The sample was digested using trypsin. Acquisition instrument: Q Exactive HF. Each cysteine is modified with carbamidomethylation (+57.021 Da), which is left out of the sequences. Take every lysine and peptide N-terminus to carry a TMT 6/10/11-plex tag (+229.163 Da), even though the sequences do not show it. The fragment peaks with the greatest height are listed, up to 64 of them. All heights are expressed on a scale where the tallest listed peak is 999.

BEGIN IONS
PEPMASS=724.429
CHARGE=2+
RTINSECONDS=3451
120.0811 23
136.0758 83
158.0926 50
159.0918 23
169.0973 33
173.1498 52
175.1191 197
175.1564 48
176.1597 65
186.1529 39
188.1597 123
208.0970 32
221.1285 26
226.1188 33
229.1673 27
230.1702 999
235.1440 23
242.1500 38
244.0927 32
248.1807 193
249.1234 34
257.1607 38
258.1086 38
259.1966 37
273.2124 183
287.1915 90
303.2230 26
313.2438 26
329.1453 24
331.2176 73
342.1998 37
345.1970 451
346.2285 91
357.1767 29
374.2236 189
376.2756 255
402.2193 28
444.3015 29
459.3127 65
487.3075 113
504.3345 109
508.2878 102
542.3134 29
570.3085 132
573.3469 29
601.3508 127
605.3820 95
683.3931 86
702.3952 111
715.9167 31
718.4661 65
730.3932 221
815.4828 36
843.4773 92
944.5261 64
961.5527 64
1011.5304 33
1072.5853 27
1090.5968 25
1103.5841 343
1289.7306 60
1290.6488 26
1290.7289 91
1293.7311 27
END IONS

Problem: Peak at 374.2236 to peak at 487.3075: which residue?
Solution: Gap: 113.0839 | Match: leucine or isoleucine (L/I) | Residue mass: 113.0841

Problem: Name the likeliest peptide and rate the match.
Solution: GSINELTQK (99%)

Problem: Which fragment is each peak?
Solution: 230.1702 whole tag | 376.2756 y_1 | 730.3932 b_5 | 374.2236 b_2 | 601.3508 b_4 | 487.3075 b_3 | 702.3952 a_5 | 504.3345 y_2 | 605.3820 y_3 | 843.4773 b_6 | 346.2285 a_2 | 287.1915 b_1 | 459.3127 a_3 | 718.4661 y_4 | 961.5527 y_6 | 944.5261 b_7 | 259.1966 a_1 | 815.4828 a_6 | 715.9167 precursor-NH3(2+) | 357.1767 int(INE) | 1072.5853 b_8